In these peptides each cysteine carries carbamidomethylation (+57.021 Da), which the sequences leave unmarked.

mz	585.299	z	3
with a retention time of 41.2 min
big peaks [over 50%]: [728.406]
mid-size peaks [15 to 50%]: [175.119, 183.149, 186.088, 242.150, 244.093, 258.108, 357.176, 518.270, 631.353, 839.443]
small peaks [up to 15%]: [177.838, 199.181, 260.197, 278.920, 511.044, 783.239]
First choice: GQQEVLQDQPLSQGAR
Reliability: 0.90
Molecular formula: C72H120N24O27
Monoisotopic mass: 1752.8755 Da
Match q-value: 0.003
Protein: Integrin beta-7 (ITGB7, P26010)
Precursor neutral mass: 1752.875 Da
Stretches of unproven order: G1-Q2, Q3-Q9, S12-A15
Peaks accounted for: 175.12 [y1] | 186.09 [b2] | 242.15 [int LQ] | 244.09 [int QD] | 258.11 [int QE] | 357.18 [int QEV] | 518.27 [y5] | 631.35 [y6] | 728.41 [y7] | 839.44 [y8-NH3]

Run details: This sample is of Homo sapiens origin. Recorded for this sample: strain: OSU-CLL; material: cells; treatment: alkyne-tagged analog 19; time: 2 h; extract: click-chemistry biotin azide streptavidin pull-down, tryptic digest. Proteins were digested with trypsin. Spectra from Orbitrap Fusion Lumos, fragmentation method HCD.